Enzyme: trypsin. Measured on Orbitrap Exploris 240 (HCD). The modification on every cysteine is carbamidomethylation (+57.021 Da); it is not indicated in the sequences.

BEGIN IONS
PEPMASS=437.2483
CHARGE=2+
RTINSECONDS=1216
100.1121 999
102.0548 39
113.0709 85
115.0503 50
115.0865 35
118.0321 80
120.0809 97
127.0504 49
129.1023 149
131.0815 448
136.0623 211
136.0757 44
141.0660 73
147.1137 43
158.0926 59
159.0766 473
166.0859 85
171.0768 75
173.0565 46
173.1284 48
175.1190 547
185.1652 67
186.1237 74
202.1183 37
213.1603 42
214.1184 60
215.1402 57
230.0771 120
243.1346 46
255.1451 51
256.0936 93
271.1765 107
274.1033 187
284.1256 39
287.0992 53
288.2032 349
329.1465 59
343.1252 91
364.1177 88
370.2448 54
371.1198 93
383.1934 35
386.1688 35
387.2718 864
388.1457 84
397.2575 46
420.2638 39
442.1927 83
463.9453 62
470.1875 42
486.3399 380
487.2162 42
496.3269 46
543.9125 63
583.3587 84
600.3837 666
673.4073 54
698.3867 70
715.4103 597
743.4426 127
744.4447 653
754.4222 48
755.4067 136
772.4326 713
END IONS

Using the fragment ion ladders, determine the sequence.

With m/z 437.2483 and charge 2+, the precursor has a neutral mass of 872.482 Da.

y fragments, read from the C-terminus, starting with one water and one proton (19.018):
y1 175.1190: +156.1012 = R
y2 288.2032: +113.0842 = L/I
y3 387.2718: +99.0686 = V
y4 486.3399: +99.0681 = V
y5 600.3837: +114.0438 = N
y6 715.4103: +115.0266 = D
y7 772.4326: +57.0223 = G
MH+ minus the last y ion: 101.06 = T

Starting from a proton (1.007), the b series reads from the N-terminus:
b2 159.0766: +158.0693 = a gap that could be A + S, or G + T
b3 274.1033: +115.0267 = D
b4 388.1457: +114.0424 = N
b5 487.2162: +99.0705 = V
(MH+ - H2O) less the final b ion: 368.26 = residues left unassigned

Match = TGDNVVIR, mass (calc.) = 872.472 Da. The ladders do not distinguish L from I.

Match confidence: 90%
Marked peaks: 387.2718 = y3, 772.4326 = y7, 600.3837 = y5, 715.4103 = y6, 175.1190 = y1, 159.0766 = b2, 131.0815 = a2, 486.3399 = y4, 288.2032 = y2, 274.1033 = b3, 755.4067 = y7-NH3, 230.0771 = internal DN, 271.1765 = y2-NH3, 256.0936 = b3-H2O, 371.1198 = b4-NH3, 388.1457 = b4, 583.3587 = y5-NH3, 186.1237 = internal NV-CO, 141.0660 = b2-H2O, 698.3867 = y6-NH3, 185.1652 = internal VI-CO, 214.1184 = internal NV, 329.1465 = internal DNV, 158.0926 = y1-NH3, 370.2448 = y3-NH3, 287.0992 = internal GDN, 754.4222 = y7-H2O, 173.0565 = internal GD, 487.2162 = b5, 470.1875 = b5-NH3, 213.1603 = internal VI, 386.1688 = internal GDNV